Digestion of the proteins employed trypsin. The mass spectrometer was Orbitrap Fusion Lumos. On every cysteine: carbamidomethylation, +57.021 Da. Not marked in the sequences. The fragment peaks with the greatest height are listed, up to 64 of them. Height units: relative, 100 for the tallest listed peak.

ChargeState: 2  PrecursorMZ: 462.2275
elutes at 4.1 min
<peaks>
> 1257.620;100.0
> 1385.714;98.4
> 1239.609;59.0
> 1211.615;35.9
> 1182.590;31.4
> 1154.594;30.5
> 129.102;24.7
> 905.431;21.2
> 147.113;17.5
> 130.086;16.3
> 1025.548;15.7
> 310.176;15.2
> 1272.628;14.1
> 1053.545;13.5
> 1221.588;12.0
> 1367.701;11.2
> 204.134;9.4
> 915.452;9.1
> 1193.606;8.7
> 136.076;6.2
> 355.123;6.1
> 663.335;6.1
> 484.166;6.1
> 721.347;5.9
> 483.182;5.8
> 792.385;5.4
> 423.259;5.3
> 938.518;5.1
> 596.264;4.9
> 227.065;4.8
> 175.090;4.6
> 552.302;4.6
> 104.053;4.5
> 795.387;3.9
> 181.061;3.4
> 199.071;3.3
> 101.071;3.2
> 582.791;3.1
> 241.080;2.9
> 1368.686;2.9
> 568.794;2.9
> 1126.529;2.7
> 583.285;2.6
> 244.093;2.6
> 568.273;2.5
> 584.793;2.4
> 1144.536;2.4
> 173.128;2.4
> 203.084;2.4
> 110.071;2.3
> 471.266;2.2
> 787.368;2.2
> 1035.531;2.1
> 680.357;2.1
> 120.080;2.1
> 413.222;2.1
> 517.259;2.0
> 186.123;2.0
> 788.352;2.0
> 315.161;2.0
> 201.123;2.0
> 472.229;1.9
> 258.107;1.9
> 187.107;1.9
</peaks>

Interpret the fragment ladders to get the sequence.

Precursor m/z 462.2275, charge 2+, neutral mass 922.440 Da.

For the y series, read from the C-terminus and start from water plus a proton (19.018):
y1 147.113: +128.095 = K
y2 310.176: +163.063 = Y
y3 423.259: +113.083 = L/I
y4 552.302: +129.043 = E
y5 680.357: +128.055 = Q
y6 795.387: +115.030 = D
MH+ exceeds the last y ion by 128.06, corresponding to Q

QDQELYK, calculated mass 922.440 Da, is the peptide that was matched. These steps cannot tell L from I.

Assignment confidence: secure, 99%
Assignments:
mz,ion
101.07,a1+
129.10,y1-H2O+
130.09,y1-NH3+
136.08,immonium Y
147.11,y1+
227.07,b2-NH3+
244.09,b2+
310.18,y2+
355.12,b3-NH3+
423.26,y3+
483.18,b4-H2O+
484.17,b4-NH3+
552.30,y4+
596.26,b5-H2O+
663.34,y5-NH3+
680.36,y5+
795.39,y6+